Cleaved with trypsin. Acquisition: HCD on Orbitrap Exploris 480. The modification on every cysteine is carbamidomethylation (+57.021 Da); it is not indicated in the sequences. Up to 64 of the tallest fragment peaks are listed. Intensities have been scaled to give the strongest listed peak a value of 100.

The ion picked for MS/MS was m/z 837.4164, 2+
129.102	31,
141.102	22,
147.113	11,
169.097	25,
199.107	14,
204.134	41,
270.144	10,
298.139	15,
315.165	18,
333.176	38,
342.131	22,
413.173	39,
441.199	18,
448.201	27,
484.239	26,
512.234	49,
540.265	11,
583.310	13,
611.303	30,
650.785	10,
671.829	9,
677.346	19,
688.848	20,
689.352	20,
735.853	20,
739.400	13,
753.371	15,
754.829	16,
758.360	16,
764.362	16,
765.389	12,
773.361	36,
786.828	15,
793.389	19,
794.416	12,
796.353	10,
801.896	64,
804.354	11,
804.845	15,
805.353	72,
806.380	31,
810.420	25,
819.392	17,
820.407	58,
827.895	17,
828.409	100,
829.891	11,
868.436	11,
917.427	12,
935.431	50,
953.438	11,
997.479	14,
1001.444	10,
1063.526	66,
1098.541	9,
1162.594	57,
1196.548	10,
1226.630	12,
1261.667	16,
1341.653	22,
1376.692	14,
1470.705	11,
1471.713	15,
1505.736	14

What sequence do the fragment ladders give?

A neutral mass of 1672.818 Da follows from the precursor at m/z 837.4164 with charge 2+.

y ions: C-terminus first, starting mass water plus a proton (19.018):
y1 147.113: +128.095 = K
y2 204.134: +57.021 = G
y3 333.176: +129.042 = E
y4 448.201: +115.025 = D
y6 677.346: +229.145 = perhaps K + T (order unknown)
y7 806.380: +129.034 = E
y8 935.431: +129.051 = E
y9 1063.526: +128.095 = K
y10 1162.594: +99.068 = V
y11 1261.667: +99.073 = V
y12 1376.692: +115.025 = D
y13 1505.736: +129.044 = E
From the final y ion to the whole peptide (MH+): 168.09 = perhaps A + P (order unknown)

b series | from N-terminus | start H+ (1.007):
b2 169.097: +168.090 = perhaps A + P (order unknown)
b3 298.139: +129.042 = E
b5 512.234: +214.095 = perhaps D + V (order unknown)
b6 611.303: +99.069 = V
b7 739.400: +128.097 = K
b8 868.436: +129.036 = E
b9 997.479: +129.043 = E
b10 1098.541: +101.062 = T
b11 1226.630: +128.089 = K
b12 1341.653: +115.023 = D
b13 1470.705: +129.052 = E
Step from the last b ion to MH+ less water: 185.11 = perhaps G + K (order unknown)

What the steps support is [168.090]EDVVKEETKDEGK; they leave the rest open.

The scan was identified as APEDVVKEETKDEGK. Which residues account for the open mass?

The gap of 168.090 is AP, calculated 168.090.
Its calculated mass is 1672.816 Da, and the precursor gives 1672.818.

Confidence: 99%
Peak annotations: 828.409: prec-H2O 2+ | 1063.526: y9 | 801.896: y14 2+ | 1162.594: y10 | 935.431: y8 | 512.234: b5 | 204.134: y2 | 333.176: y3 | 806.380: y7 | 129.102: y1-H2O | 611.303: b6 | 448.201: y4 | 484.239: a5 | 169.097: b2 | 1341.653: b12 | 342.131: int(PED) | 141.102: a2 | 689.352: y12 2+ M+1 | 688.848: y12 2+ | 735.853: b13 2+ | 677.346: y6 | 793.389: y14-NH3 2+ | 315.165: y3-H2O | 441.199: int(PEDV) | 764.362: b14 2+ | 1261.667: y11 | 1471.713: b13 M+1 | 753.371: y13 2+ | 298.139: b3 | 1505.736: y13 | 1376.692: y12 | 997.479: b9 | 583.310: a6 | 739.400: b7 | 917.427: y8-H2O | 1226.630: b11 | 147.113: y1 | 1470.705: b13 | 868.436: b8 | 540.265: int(PEDVV) | 270.144: a3 | 1098.541: b10